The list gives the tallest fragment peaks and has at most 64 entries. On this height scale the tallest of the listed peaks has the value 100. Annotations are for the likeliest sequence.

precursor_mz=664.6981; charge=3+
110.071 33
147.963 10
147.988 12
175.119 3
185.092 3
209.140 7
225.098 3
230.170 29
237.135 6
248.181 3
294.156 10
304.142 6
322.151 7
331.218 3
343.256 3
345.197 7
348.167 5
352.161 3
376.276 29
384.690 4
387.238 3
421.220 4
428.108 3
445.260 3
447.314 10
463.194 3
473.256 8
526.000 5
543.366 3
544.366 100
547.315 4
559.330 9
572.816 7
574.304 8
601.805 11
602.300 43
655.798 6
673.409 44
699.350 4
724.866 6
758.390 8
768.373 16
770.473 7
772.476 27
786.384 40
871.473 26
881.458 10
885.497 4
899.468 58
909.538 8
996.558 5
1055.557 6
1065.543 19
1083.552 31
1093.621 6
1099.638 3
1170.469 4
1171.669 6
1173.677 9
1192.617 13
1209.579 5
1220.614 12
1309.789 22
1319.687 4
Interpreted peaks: y(1) +K[+229.1629] (376.28), y(2) +A (447.31), y(3) +P (544.37), y(4) +E (673.41), y(5) +V (772.48), y(6) +H (909.54), y(8) +PS (1093.62), y(8)++ (547.32), b(1) +[+229.1629]-D (345.20), b(2) +Q (473.26), b(3) +E (602.30), b(4) +P (699.35), b(5) +S (786.38), b(6) +L (899.47), b(8) +PS (1083.55), b(9) +H (1220.61), b(10) +V (1319.69), b(11)++ +E (724.87), b(5)-H2O (768.37), b(6)-H2O (881.46), b(8)-H2O (1065.54), b(9)-H2O++ (601.81), a(2) (445.26), a(3) (574.30), a(5) (758.39), a(6) (871.47), a(8) (1055.56), a(9) (1192.62), internal PS (185.09), internal HV-CO (209.14), internal SH (225.10), internal HV (237.14), internal PSH-H2O (304.14), internal PSH (322.15), internal PSHV (421.22), imm H (110.07), cleaved tag (230.17)
Top hit: [+229.1629]-DQEPSLPSHVEPAK[+229.1629]
P(correct): 99%
Runners-up: none in contention
Mods: a TMT 6/10/11-plex tag on the N-terminus and a TMT 6/10/11-plex tag on K14
Molecular formula: C82[13C]8H144N20[15N]2O28
Calculated mass: 1991.0730 Da
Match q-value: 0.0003

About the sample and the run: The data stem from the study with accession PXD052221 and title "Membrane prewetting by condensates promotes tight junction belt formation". The specimen is from Canis lupus familiaris. Protease: trypsin. The mass spectrometer used for acquisition was Orbitrap Fusion Lumos.